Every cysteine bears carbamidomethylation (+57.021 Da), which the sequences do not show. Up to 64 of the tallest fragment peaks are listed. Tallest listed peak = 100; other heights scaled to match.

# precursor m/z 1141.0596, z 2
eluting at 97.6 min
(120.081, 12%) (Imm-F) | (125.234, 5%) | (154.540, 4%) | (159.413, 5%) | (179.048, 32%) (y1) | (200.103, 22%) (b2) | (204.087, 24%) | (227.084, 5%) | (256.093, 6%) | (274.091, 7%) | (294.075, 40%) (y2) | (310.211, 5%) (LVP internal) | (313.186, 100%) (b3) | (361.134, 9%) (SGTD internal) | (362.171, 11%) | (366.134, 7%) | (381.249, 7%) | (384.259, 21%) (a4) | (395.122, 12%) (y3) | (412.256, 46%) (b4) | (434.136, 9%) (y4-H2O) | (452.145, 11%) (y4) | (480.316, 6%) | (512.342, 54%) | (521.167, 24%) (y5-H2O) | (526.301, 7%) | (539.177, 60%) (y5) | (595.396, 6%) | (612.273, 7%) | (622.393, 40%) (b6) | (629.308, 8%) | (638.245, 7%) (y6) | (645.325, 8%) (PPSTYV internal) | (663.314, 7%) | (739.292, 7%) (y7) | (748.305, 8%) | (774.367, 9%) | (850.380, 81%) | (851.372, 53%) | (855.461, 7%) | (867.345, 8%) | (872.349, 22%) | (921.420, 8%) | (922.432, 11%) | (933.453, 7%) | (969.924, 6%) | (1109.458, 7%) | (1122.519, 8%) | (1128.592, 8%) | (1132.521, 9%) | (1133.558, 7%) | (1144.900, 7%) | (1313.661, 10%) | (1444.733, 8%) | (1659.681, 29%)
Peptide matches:
1. AQLVPLPPSTYVEFTVSGTDC (0.99)
PTMs: only the fixed ones | Formula: C102H157N23O34S | Error: +2.7 ppm | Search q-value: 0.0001 | Source protein: Alpha-2-HS-glycoprotein (AHSG, P02765) | Peptide ends: one end was not made by the enzyme | Order not fixed by the main ion series: A1-Q2, P5-L6, P7-F14

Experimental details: Source species: Homo sapiens. The sample: material: tracheal aspirate; clinical group: intubated premature infant with lung injury. Digestion: trypsin. Instrument and fragmentation method: Q Exactive, HCD.